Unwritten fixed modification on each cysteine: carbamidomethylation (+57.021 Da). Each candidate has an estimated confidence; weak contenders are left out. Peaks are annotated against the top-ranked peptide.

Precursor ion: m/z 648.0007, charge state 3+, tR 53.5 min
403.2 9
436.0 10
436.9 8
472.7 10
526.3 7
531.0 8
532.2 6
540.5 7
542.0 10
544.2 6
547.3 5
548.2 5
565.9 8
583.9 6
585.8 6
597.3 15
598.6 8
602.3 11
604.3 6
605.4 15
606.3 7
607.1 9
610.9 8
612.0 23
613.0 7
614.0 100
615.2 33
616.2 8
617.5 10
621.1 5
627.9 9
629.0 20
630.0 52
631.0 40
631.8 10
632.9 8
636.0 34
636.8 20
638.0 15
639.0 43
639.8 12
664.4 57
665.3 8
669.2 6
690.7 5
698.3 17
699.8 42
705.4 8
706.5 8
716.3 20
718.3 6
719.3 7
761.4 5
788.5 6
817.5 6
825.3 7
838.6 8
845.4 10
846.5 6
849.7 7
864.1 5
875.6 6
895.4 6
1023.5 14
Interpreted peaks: {"y3": 403.2, "b9++": 436.0, "y8++": 472.7, "b5-H2O": 526.3, "b5": 544.2, "b6-H2O": 597.3, "y5": 602.3, "b12++": 607.1, "y11++": 614.0, "y12++": 664.4, "b7-H2O": 698.3, "y13++": 699.8, "b14++": 706.5, "b7": 716.3, "y7": 845.4, "y7 13C": 846.5}
Candidate sequences:
1. ELTSLATPGQVDQAQLDR [fairly confident, 90%]
Mods: none; Mass error: -0.0 ppm; Matched intensity: 37%; Bonds covered: 10 of 17; Precursor neutral mass: 1940.980 Da; Order taken from the database: E1-L5, P8-G9, L16-R18

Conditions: Digestion enzyme: trypsin. Fragment ions were generated by CID. Fragment masses are of low resolution, good to about 0.5 m/z.